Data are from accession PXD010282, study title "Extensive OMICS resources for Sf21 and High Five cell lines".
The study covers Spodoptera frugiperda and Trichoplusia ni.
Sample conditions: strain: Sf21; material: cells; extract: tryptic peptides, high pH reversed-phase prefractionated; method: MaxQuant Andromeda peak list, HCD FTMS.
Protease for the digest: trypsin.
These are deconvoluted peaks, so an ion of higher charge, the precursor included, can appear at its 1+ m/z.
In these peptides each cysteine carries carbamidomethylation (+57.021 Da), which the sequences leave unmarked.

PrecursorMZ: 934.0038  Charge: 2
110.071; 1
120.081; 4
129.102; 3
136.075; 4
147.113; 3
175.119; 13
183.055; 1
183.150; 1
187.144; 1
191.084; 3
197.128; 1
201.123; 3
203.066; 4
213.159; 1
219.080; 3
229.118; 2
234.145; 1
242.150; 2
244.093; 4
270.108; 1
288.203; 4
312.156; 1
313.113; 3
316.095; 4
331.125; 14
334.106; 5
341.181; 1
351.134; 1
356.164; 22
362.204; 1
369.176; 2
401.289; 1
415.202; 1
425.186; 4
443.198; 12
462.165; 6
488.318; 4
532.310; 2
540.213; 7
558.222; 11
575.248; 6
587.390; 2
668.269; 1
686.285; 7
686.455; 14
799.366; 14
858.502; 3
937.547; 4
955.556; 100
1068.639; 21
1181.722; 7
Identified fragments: 175.119 is y1, 191.084 is int MS-28, 197.128 is a2, 201.123 is int SL, 203.066 is int SD, 219.080 is int MS, 242.150 is int QL, 244.093 is int DQ, 270.108 is int PGD, 288.203 is y2, 313.113 is int SDQ-18, 316.095 is int MSD-18, 331.125 is int SDQ, 334.106 is int MSD, 356.164 is b3, 369.176 is int PGDV, 401.289 is y3, 415.202 is a4, 425.186 is b4-18, 443.198 is b4, 462.165 is int MSDQ, 488.318 is y4, 540.213 is b5-18, 558.222 is b5, 587.390 is y5, 668.269 is b6-18, 686.285 is b6, 686.455 is y6, 799.366 is b7, 858.502 is y8, 937.547 is y9-18, 955.556 is y9, 1068.639 is y10, 1181.722 is y11
Candidate sequences:
  (pyro)-QIMSDQLLPGDVVSLIR (firm)
Theoretical neutral mass: 1865.9921 Da
Precursor error: +0.5 ppm
Backbone bonds with an ion: 13 of 16
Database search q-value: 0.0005
Residues the ladder does not order: Q1-M3, G10-D11